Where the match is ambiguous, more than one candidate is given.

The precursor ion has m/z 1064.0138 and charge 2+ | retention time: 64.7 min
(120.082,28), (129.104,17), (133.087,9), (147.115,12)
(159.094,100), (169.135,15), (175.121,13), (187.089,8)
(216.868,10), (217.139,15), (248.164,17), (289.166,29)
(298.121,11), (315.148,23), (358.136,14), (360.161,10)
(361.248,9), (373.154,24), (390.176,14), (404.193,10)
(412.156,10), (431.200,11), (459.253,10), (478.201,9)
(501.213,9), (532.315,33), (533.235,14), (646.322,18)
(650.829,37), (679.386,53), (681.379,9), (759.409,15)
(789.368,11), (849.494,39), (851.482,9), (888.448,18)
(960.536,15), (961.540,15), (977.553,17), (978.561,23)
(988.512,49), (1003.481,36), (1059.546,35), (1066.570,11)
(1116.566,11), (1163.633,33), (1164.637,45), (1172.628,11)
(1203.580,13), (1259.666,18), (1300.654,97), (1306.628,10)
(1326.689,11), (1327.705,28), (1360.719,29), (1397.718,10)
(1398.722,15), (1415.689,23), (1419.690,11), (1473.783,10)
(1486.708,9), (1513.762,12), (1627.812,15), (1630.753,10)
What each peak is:
- 120.082: F immonium
- 129.104: y1-H2O
- 147.115: y1
- 159.094: W immonium
- 248.164: y2
- 361.248: y3
- 373.154: b3
- 501.213: b4
- 532.315: y5
- 679.386: y6
- 849.494: y8
- 960.536: y9-NH3
- 961.540: y9-NH3 isotope
- 977.553: y9
- 1163.633: y10
- 1164.637: y10 isotope
- 1326.689: y11
- 1397.718: y12
- 1398.722: y12 isotope
Best candidate: DAWQNDAYWQGIFGNLTK
P(correct): 99%
Molecular formula: C98H135N25O29 | Theoretical neutral mass: 2125.9858 Da | Error: +12.8 ppm | Bonds covered: 12 of 17 | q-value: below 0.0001 | Residues whose order the peaks leave open: D1-W3, N5-D6, G11-I12, G14-N15

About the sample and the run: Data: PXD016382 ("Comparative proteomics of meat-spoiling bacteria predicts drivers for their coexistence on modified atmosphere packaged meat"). Sample conditions: material: bacterial cells; medium: meat simulation medium; time: exponential growth phase. Proteins were proteolysed with trypsin. Instrument: Q Exactive HF-X, HCD.